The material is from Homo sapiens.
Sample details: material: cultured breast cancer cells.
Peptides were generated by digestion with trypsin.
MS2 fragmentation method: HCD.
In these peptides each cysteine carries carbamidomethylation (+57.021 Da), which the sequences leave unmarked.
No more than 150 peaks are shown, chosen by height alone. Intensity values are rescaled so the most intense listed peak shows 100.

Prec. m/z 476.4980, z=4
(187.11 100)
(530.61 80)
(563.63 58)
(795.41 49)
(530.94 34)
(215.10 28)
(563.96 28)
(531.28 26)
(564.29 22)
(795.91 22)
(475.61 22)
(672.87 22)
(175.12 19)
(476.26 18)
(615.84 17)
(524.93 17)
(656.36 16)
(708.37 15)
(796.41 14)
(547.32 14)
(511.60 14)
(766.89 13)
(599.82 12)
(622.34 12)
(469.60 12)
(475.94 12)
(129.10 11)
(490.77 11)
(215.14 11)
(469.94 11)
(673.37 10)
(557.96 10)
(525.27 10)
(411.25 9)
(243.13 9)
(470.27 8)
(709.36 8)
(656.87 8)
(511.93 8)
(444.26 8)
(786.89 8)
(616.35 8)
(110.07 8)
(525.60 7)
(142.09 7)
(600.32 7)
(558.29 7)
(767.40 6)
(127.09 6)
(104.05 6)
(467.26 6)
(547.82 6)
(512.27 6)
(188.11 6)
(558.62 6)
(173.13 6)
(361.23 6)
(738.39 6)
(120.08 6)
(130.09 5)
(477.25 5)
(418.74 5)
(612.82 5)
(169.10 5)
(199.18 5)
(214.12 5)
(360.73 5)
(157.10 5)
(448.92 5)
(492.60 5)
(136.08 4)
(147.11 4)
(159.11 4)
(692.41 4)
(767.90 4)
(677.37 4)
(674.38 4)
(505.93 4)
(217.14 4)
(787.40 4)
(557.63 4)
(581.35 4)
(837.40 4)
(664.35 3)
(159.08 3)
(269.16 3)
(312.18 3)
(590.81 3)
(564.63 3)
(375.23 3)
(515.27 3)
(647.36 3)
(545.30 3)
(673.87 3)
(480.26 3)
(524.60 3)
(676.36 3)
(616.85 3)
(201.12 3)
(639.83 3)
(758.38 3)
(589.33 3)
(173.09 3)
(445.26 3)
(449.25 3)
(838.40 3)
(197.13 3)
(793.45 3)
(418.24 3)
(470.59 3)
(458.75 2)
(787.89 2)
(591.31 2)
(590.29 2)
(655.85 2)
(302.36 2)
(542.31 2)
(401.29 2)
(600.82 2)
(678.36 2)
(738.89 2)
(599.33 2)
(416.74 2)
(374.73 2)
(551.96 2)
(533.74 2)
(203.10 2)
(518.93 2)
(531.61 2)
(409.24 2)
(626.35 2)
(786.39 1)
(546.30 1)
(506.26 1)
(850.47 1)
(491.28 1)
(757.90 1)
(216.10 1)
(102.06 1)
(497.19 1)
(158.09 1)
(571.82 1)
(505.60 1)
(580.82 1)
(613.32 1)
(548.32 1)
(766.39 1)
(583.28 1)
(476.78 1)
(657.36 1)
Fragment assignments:
187.11,a2
530.61,y14³⁺
563.63,y15³⁺
795.41,y14²⁺
530.94,y14³⁺ M+1
215.10,b2
563.96,y15³⁺ M+1
531.28,y14³⁺ M+2
795.91,y14²⁺ M+1
672.87,y11²⁺
175.12,y1
615.84,y10²⁺
796.41,y14²⁺ M+2
547.32,y9²⁺
511.60,y13³⁺
766.89,y13²⁺
129.10,internal-VG-CO
490.77,y8²⁺
673.37,y11²⁺ M+1
411.25,y3
511.93,y13³⁺ M+1
786.89,y14-NH3²⁺
616.35,y10²⁺ M+1
110.07,imm(H)
767.40,y13²⁺ M+1
104.05,imm(M)
547.82,y9²⁺ M+1
512.27,y13³⁺ M+2
188.11,a2 M+1
738.39,y12²⁺
214.12,internal-VGG
157.10,internal-VG
448.92,y11³⁺
492.60,y12³⁺
767.90,y13²⁺ M+2
787.40,y14-NH3²⁺ M+1
581.35,y5
664.35,y11-NH3²⁺
312.18,y2
673.87,y11²⁺ M+2
616.85,y10²⁺ M+2
758.38,y13-NH3²⁺
449.25,y11³⁺ M+1
787.89,y14-NH3²⁺ M+2
738.89,y12²⁺ M+1
531.61,y14³⁺ M+3
786.39,y14-H2O²⁺
491.28,y8²⁺ M+1
757.90,y13-H2O²⁺
216.10,b2 M+1
102.06,imm(E)
158.09,y1-NH3
548.32,y9²⁺ M+2
Ranked matches: {"DVVGGMNHLRENGIVHR": "99%"}
Molecular formula: C79H131N29O24S; Theoretical neutral mass: 1901.9642 Da; Precursor error: -0.7 ppm; Explained intensity: 59%; Source protein: Serine/threonine-protein kinase TBK1 (TBK1, Q9UHD2); Precursor neutral mass: 1901.963 Da; Residues the ladder does not order: D1-V2, R10-N12, G13-I14